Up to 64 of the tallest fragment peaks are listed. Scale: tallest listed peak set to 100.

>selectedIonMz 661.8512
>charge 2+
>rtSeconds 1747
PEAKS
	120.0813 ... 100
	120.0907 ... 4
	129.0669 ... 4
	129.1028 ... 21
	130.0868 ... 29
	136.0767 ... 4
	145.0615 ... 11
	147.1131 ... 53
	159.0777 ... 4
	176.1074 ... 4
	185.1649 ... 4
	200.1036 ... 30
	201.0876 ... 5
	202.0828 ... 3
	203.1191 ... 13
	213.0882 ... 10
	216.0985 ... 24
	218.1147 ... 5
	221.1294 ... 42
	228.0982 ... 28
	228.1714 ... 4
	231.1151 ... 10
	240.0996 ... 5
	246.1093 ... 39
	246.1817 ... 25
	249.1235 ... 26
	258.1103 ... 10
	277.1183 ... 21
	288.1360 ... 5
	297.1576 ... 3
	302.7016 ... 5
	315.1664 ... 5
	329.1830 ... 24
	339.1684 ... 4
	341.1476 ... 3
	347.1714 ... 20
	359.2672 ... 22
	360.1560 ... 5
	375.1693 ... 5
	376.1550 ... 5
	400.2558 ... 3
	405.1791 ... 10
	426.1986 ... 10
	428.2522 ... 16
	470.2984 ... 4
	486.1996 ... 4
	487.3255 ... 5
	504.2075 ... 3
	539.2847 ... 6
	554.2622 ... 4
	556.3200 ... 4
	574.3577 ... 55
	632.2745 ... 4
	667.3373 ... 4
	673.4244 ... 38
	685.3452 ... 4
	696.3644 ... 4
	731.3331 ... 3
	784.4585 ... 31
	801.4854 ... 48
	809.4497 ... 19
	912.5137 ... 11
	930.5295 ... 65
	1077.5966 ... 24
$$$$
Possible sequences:
* SGTFEQVSQLVK: 0.99
Intensity explained: 81%
Bonds covered: 10 of 11
Species: Homo sapiens
Neutral mass: 1321.688 Da
Stretches of unproven order: S1-G2
Peak assignments: 120.0813 -> immonium F, 129.1028 -> y(1)-H2O, 130.0868 -> y(1)-NH3, 145.0615 -> b(2), 147.1131 -> y(1), 159.0777 -> int GT, 216.0985 -> int SQ, 218.1147 -> a(3), 221.1294 -> int TF-CO, 228.0982 -> b(3)-H2O, 228.1714 -> y(2)-H2O, 231.1151 -> int TF-H2O, 240.0996 -> int EQ-H2O, 246.1093 -> b(3), 246.1817 -> y(2), 249.1235 -> int TF, 258.1103 -> int EQ, 277.1183 -> int FE, 297.1576 -> int QVS-H2O, 315.1664 -> int QVS, 329.1830 -> int SQL, 359.2672 -> y(3), 375.1693 -> b(4)-H2O, 405.1791 -> int FEQ, 428.2522 -> int VSQL, 470.2984 -> y(4)-NH3, 487.3255 -> y(4), 504.2075 -> b(5)-H2O, 574.3577 -> y(5), 632.2745 -> b(6)-H2O, 673.4244 -> y(6), 731.3331 -> b(7)-H2O, 784.4585 -> y(7)-NH3, 801.4854 -> y(7), 912.5137 -> y(8)-H2O, 930.5295 -> y(8), 1077.5966 -> y(9)

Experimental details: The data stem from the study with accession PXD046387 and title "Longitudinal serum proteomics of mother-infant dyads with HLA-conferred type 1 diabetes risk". Biological source: Homo sapiens. Cleavage enzyme: trypsin. Peptides were fragmented with HCD and the spectra were recorded on Q Exactive HF.